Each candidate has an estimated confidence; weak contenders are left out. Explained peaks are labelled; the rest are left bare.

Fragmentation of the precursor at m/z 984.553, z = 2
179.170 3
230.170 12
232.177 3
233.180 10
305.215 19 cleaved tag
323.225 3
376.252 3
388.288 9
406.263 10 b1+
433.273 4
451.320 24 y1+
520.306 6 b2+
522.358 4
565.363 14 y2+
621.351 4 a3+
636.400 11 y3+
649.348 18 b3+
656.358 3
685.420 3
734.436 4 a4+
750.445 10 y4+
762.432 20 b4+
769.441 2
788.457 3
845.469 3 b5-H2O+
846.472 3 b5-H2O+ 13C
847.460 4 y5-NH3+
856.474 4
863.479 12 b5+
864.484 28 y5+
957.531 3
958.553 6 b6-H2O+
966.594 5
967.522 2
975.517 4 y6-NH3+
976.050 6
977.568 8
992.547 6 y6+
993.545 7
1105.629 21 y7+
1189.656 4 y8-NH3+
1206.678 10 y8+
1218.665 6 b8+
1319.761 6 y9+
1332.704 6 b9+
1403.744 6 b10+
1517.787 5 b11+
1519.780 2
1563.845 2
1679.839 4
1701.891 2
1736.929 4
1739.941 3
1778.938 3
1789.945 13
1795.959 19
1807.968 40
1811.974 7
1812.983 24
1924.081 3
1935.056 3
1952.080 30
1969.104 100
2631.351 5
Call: (+304.21)-TNELTLQNNANK(+304.21), firm
Monoisotopic mass: 1967.0933 Da
Backbone bonds with an ion: 11 of 11
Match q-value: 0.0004
Protein match: Collagen alpha-1(XIV) chain (COL14A1, A0A9F2R2P9)
Protein positions: 68-79
Taxon: Python bivittatus
Precursor neutral mass: 1967.091 Da

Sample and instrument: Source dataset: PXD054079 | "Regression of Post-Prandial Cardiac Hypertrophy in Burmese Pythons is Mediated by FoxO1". Biological source: Python bivittatus. The study asks how post-prandial cardiac hypertrophy in Burmese pythons regresses during fasting after a meal. Python ventricular tissue from several feeding timepoints (2 pythons per timepoint, 2 preparations per ventricle) was profiled by TMT-based proteomics alongside transcriptomics, and FoxO1 function was tested in cultured cardiomyocytes treated with post-fed python plasma. Experimental condition: material: heart ventricle tissue; mixed: pooled feeding timepoints (TMT multiplex). Protease used: trypsin. The measurements were made on Q Exactive HF-X. Note that fragments of known charge are reported as if singly charged.